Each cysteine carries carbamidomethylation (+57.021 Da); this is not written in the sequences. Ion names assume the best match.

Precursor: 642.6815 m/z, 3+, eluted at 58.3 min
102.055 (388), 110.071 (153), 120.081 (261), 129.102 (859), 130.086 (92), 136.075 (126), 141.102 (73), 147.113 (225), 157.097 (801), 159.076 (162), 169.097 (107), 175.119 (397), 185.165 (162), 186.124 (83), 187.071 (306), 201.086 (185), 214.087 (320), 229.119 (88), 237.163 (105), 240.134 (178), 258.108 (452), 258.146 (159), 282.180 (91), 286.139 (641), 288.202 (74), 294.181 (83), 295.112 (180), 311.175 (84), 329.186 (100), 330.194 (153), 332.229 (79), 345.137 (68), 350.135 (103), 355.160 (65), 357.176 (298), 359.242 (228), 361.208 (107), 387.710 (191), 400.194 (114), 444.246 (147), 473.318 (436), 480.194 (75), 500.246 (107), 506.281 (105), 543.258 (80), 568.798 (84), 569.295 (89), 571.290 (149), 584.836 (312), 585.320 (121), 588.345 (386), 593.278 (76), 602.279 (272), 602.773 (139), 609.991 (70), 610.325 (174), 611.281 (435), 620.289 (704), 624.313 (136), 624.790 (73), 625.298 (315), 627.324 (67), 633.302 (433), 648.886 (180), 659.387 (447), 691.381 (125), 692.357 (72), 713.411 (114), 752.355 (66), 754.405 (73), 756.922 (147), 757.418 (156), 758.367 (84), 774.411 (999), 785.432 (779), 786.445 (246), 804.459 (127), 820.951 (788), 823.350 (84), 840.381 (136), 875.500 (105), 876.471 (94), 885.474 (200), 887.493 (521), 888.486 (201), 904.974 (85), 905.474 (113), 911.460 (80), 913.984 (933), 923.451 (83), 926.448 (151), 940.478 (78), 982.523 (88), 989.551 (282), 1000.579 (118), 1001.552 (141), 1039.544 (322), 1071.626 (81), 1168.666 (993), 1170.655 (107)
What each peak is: 102.055 [imm. E], 129.102 [a2], 141.102 [int PA-CO], 157.097 [b2], 159.076 [int GE-CO], 169.097 [int PA], 175.119 [y1], 186.124 [int GK], 187.071 [int GE], 201.086 [int EA], 229.119 [int LD], 237.163 [y4^2+], 258.108 [int GEA], 258.146 [a3], 282.180 [int PAL], 286.139 [b3], 288.202 [y2], 330.194 [y6^2+], 345.137 [int EAGS], 357.176 [b4], 387.710 [y7^2+], 444.246 [y8^2+], 473.318 [y4], 584.836 [y11^2+], 588.345 [y5], 648.886 [y12^2+], 659.387 [y6], 713.411 [y13^2+], 756.922 [y14^2+], 757.418 [y14^2+ isotope], 758.367 [b8], 774.411 [y7], 785.432 [y15^2+], 820.951 [y16^2+], 876.471 [b18^2+], 885.474 [y17^2+], 887.493 [y8], 904.974 [y18-H2O^2+], 905.474 [y18-NH3^2+], 913.984 [y18^2+], 926.448 [b10], 1000.579 [y9], 1039.544 [b11], 1071.626 [y10], 1168.666 [y11]
Peptide candidates:
- VGEAGSEKPALLDADGKIR: near certain
Elemental formula: C82H140N24O29; Mass error: +0.4 ppm; Matched intensity: 63%; Bond coverage: 17 of 18; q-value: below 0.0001; Order not shown by the fragments: G16-K17

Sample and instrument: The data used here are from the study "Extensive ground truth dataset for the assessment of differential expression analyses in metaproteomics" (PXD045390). Proteins were digested with trypsin. Instrument = Orbitrap Exploris 480; fragmentation = HCD.